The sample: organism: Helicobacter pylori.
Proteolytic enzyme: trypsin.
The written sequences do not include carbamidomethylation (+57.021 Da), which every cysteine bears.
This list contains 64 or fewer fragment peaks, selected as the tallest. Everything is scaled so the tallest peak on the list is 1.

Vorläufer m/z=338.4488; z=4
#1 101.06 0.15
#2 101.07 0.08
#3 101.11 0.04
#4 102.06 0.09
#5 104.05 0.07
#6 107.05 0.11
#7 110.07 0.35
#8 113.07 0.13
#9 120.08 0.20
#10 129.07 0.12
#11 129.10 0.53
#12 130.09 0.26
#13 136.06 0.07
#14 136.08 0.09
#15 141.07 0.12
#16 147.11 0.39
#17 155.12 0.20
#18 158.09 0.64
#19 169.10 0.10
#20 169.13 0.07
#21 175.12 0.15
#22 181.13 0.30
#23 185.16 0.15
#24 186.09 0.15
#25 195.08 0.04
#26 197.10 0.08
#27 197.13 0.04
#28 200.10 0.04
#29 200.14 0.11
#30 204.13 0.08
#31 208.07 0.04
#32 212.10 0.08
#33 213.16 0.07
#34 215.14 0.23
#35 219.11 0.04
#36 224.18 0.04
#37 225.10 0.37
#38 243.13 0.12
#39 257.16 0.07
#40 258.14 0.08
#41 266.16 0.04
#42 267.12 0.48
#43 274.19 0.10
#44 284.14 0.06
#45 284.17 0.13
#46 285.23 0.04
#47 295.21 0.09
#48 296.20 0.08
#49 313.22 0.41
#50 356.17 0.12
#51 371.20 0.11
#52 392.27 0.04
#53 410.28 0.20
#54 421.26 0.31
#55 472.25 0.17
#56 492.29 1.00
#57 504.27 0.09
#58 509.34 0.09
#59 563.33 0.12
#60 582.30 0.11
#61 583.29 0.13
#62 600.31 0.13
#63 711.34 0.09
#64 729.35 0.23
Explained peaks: 101.07 Q immonium | 101.11 a1 | 102.06 E immonium | 110.07 H immonium | 129.10 y1-H2O | 130.09 y1-NH3 | 147.11 y1 | 197.13 b4-NH3²⁺ | 224.18 b2-H2O | 266.16 y2-H2O | 284.17 y2 | 285.23 a3 | 295.21 b3-H2O | 296.20 b3-NH3 | 313.22 b3 | 356.17 y6-H2O²⁺ | 371.20 y3 | 392.27 b4-H2O | 410.28 b4 | 472.25 y4 | 509.34 b5 | 582.30 y5-H2O | 583.29 y5-NH3 | 600.31 y5 | 711.34 y6-H2O | 729.35 y6
Peptide call: KIAPVIEQTSHK 99%
Elemental formula: C60H103N17O18
Calculated mass: 1349.7667 Da
Mass error: -0.4 ppm
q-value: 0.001
Taxon: Helicobacter pylori
Measured neutral mass: 1349.766 Da